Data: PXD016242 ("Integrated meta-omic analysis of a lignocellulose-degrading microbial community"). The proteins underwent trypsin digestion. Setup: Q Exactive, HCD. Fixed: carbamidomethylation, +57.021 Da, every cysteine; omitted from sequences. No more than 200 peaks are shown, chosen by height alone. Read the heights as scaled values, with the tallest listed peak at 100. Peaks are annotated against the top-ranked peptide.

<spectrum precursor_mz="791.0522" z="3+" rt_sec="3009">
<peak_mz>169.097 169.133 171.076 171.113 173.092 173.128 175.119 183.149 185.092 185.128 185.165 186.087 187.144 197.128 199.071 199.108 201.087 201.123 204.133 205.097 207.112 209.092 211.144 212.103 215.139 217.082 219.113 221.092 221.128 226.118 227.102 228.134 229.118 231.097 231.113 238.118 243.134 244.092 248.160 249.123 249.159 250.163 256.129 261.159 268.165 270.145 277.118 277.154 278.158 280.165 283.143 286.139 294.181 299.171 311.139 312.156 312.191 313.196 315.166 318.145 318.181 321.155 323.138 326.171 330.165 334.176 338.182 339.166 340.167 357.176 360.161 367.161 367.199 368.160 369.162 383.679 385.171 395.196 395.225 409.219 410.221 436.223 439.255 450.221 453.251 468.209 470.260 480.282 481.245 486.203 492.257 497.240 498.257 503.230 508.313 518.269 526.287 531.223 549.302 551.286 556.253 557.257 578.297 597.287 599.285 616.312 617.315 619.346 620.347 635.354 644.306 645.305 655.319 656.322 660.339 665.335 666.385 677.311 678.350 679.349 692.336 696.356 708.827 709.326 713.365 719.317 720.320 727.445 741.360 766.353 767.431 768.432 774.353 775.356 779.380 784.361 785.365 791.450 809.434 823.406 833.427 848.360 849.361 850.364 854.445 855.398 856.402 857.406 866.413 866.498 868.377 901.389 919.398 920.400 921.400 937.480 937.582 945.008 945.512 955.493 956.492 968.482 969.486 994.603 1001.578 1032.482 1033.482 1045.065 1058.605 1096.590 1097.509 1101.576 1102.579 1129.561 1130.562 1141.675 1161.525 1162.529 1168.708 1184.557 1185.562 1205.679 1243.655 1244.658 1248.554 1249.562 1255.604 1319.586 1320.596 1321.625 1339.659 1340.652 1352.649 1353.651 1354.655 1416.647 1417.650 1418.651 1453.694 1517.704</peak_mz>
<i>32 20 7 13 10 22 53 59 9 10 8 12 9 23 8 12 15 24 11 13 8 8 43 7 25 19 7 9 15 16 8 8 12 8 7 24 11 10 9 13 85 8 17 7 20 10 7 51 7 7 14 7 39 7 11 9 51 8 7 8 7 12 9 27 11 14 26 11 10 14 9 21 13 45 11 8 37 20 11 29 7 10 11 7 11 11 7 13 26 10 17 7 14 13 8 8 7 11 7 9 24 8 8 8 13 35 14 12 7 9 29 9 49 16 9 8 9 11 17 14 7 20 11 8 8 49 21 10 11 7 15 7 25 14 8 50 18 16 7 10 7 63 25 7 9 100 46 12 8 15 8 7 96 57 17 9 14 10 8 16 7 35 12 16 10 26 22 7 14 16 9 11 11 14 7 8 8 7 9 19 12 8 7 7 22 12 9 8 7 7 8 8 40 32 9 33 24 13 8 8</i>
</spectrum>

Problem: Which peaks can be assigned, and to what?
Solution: 175.12 (y1+) | 338.18 (y2+) | 409.22 (y3+) | 556.25 (y4+) | 719.32 (y5+) | 360.16 (y5++) | 848.36 (y6+) | 919.40 (y7+) | 1032.48 (y8+) | 1161.53 (y9+) | 1248.55 (y10+) | 1319.59 (y11+) | 1416.65 (y12+) | 708.83 (y12++) | 1517.70 (y13+) | 277.15 (b2+) | 481.25 (b4+) | 644.31 (b5+) | 741.36 (b6+) | 854.45 (b7+) | 955.49 (b8+) | 1339.66 (b12+) | 321.16 (y2-NH3+) | 492.26 (y4-CH4SO+) | 655.32 (y5-CH4SO+) | 784.36 (y6-CH4SO+) | 855.40 (y7-CH4SO+) | 901.39 (y7-H2O+) | 968.48 (y8-CH4SO+) | 1184.56 (y10-CH4SO+) | 1352.65 (y12-CH4SO+) | 1453.69 (y13-CH4SO+) | 937.48 (b8-H2O+) | 249.16 (a2+) | 453.25 (a4+) | 616.31 (a5+) | 713.37 (a6+) | 238.12 (PAS-H2O internal) | 256.13 (PAS internal) | 270.15 (TPA internal) | 294.18 (PIT-H2O internal) | 312.16 (SEI-H2O internal) | 312.19 (PIT internal) | 318.15 (GYP internal) | 330.17 (SEI internal) | 357.18 (TPAS internal) | 368.16 (YFG internal) | 385.17 (PASE internal) | 480.28 (PITPA internal) | 498.26 (PASEI internal) | 531.22 (YFGY internal) | 250.16 (a2+ 13C) | 278.16 (b2+ 13C) | 313.20 (PIT internal 13C) | 369.16 (YFG internal 13C) | 410.22 (y3+ 13C) | 557.26 (y4+ 13C) | 617.32 (a5+ 13C) | 645.31 (b5+ 13C) | 656.32 (y5-CH4SO+ 13C) | 709.33 (y12++ 13C) | 720.32 (y5+ 13C) | 785.37 (y6-CH4SO+ 13C) | 849.36 (y6+ 13C) | 850.36 (y6+ 13C2) | 856.40 (y7-CH4SO+ 13C) | 857.41 (y7-CH4SO+ 13C2) | 920.40 (y7+ 13C) | 921.40 (y7+ 13C2) | 956.49 (b8+ 13C) | 969.49 (y8-CH4SO+ 13C) | 1033.48 (y8+ 13C) | 1162.53 (y9+ 13C) | 1185.56 (y10-CH4SO+ 13C) | 1249.56 (y10+ 13C) | 1320.60 (y11+ 13C) | 1340.65 (b12+ 13C) | 1353.65 (y12-CH4SO+ 13C) | 1354.66 (y12-CH4SO+ 13C2) | 1417.65 (y12+ 13C) | 1418.65 (y12+ 13C2)

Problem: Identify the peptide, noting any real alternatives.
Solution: LYFGYPITPASEIAEYM(ox)AYR
Reliability: firm
Other contenders: none in contention

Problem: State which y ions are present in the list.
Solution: y1, y2, y3, y4, y5, y6, y7, y8, y9, y10, y11, y12 and y13.

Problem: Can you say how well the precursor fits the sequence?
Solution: The error is +4.4 ppm relative to the theoretical m/z of 791.0487.